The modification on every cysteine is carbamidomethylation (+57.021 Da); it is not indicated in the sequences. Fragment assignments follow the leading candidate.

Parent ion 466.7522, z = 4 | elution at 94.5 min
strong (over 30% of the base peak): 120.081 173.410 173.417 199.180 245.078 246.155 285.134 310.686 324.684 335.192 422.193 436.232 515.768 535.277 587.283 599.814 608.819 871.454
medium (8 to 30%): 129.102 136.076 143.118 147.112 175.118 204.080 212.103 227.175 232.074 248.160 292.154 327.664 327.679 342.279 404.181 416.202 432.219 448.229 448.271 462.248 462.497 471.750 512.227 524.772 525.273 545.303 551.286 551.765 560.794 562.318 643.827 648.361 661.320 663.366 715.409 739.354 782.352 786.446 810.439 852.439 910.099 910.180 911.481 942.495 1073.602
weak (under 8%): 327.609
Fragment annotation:
120.081  immonium F
129.102  y1-H2O
147.112  y1
199.180  LI-CO internal
227.175  LI internal
248.160  y2
285.134  b2
324.684  b5++
335.192  y3
404.181  b3-H2O
422.193  b3
448.271  y4
462.248  precursor-H2O++++
462.497  precursor-NH3++++
515.768  y9-H2O++
524.772  y9++
525.273  y9++ M+1
535.277  b4
551.286  y10-H2O++
562.318  y5
599.814  y11-H2O++
608.819  y11++
648.361  b5
663.366  y6
810.439  y7
911.481  y8
Sequence: FHHLIPAHTFTNISTK
Assignment confidence: 99%
Modifications: none
Elemental formula: C87H130N24O22
Cleavages seen: 13 of 15
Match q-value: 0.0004

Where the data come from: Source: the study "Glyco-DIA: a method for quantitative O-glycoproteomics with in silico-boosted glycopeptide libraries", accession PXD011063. Source organism: Homo sapiens. Recorded for this sample: material: cells; extract: tryptic digest, VVA lectin enrichment (Tn glycopeptides). Protease for the digest: trypsin. Instrument: Orbitrap Fusion; fragmentation: HCD.